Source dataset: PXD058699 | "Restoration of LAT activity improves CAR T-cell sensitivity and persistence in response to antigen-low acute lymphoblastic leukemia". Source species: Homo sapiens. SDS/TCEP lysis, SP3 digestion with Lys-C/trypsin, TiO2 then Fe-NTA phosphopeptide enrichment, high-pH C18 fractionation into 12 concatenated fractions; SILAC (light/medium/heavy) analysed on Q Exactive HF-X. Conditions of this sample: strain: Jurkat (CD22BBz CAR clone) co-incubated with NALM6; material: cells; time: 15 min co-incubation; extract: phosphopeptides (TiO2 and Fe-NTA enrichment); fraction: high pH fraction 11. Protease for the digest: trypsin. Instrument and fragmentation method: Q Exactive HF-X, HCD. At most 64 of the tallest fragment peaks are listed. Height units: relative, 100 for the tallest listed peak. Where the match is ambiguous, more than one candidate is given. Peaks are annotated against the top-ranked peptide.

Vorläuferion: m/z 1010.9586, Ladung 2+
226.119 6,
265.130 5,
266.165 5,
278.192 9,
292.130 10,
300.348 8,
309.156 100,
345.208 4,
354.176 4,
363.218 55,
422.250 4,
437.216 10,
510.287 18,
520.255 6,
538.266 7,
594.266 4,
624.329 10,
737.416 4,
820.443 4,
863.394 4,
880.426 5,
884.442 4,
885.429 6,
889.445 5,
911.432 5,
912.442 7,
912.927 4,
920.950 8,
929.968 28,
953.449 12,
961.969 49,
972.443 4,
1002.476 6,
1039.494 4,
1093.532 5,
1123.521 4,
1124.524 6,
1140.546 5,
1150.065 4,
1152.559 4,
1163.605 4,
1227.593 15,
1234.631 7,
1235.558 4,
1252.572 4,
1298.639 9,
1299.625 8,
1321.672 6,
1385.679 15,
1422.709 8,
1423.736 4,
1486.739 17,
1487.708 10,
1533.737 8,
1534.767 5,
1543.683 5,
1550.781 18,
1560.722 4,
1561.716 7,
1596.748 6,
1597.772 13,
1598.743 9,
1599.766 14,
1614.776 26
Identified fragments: 226.119: PQ internal | 266.165: y_2 | 309.156: b_3-H3PO4 | 345.208: y_3-H2O | 354.176: PQQ internal | 363.218: y_3 | 437.216: b_4-H3PO4 | 510.287: y_4 | 538.266: b_5-H3PO4 | 624.329: y_5 | 737.416: y_6 | 884.442: y_7 | 911.432: b_9-H3PO4 | 961.969: precursor-H3PO4++ | 1039.494: b_10-H3PO4 | 1163.605: y_10-CH4SO | 1227.593: y_10 | 1234.631: y_11-CH4SO | 1298.639: y_11 | 1321.672: y_12-CH4SO | 1385.679: y_12 | 1550.781: y_14-CH4SO | 1560.722: b_14-H3PO4 | 1561.716: b_14-H3PO4 13C | 1614.776: y_14
Best match: T[+79.9663]PQQTSASQQM[+15.9949]LNFPDK[+4.0251]
Match confidence: 99%
Modifications: phosphorylation on T1, oxidation on M11 and a SILAC label on K17 | Elemental formula: C81H126[2H]4N23O33PS | Monoisotopic mass: 2019.8911 Da | Matched intensity: 58% | Backbone bonds with an ion: 10 of 16 | Protein match: SWI/SNF complex subunit SMARCC2 (SMARCC2, Q8TAQ2) | Residues: 548-564 | Organism: Homo sapiens | Observed mass: 2019.903 Da | Order not fixed by the main ion series: T1-Q3, Q4-T5, S8-Q10, D16-K17